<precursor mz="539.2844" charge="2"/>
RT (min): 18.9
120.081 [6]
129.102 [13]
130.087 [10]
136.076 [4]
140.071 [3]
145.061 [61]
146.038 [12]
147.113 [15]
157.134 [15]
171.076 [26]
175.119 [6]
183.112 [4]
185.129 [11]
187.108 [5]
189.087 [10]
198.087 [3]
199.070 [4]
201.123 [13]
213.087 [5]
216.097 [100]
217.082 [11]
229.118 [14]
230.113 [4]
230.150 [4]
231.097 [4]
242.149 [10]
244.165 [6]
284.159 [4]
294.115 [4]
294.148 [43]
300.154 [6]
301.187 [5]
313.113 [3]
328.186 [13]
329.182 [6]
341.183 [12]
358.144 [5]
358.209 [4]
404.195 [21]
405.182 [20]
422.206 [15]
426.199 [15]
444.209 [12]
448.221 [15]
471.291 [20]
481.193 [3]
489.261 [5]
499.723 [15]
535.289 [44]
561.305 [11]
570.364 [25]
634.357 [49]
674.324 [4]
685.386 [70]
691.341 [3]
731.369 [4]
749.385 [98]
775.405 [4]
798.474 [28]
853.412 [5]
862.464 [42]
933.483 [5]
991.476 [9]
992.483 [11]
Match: SGALDVLQM(+15.99)K 0.99
Chemical formula: C45H80N12O16S | Monoisotopic mass: 1076.5536 Da | Order not fixed by the main ion series: S1-G2
Annotated peaks:
y1-H2O: 129.102
y1-NH3: 130.087
b2: 145.061
y1: 147.113
internal AL-CO: 157.134
internal AL: 185.129
b3-H2O: 198.087
internal LD-CO: 201.123
b3: 216.097
internal LD: 229.118
y2-CH4SO: 230.150
internal LQ: 242.149
y2: 294.148
internal ALD: 300.154
a4: 301.187
internal LDV: 328.186
b4: 329.182
y3-CH4SO: 358.209
y3-H2O: 404.195
y3-NH3: 405.182
y3: 422.206
b5-H2O: 426.199
b5: 444.209
y4-CH4SO: 471.291
y4: 535.289
y5: 634.357
y6-CH4SO: 685.386
y6-H2O: 731.369
y6: 749.385
y7-CH4SO: 798.474
y7: 862.464

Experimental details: The sample is from Homo sapiens. The sample: run type: fraction series; strain: HEK293; material: cells; fraction: 03. Enzyme used for proteolysis: trypsin. The spectra were recorded with HCD fragmentation.